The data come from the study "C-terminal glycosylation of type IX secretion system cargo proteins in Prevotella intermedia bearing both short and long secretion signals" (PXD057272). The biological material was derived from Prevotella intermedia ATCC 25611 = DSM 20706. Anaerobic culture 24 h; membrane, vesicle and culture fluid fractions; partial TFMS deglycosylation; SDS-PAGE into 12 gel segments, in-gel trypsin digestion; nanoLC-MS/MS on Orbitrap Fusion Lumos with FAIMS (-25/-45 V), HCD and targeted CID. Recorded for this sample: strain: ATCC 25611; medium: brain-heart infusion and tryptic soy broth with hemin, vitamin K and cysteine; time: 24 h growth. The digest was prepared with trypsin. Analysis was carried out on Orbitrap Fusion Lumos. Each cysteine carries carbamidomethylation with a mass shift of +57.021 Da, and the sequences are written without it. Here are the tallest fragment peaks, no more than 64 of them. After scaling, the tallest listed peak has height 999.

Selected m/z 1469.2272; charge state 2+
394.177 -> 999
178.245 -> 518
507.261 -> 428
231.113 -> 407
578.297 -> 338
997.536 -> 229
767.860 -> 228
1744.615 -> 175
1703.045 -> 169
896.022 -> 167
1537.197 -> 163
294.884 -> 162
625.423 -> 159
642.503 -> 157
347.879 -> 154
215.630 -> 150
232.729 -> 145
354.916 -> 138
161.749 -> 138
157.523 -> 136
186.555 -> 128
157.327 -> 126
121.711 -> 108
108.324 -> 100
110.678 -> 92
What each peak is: 997.536 -> y9, 231.113 -> b2, 394.177 -> b3, 507.261 -> b4, 578.297 -> b5
Peptide call: (+26)-FGYLAQPFYVTVDNQGNPLSGSFVYK
Assignment confidence: low, 40%
Precursor neutral mass: 2936.440 Da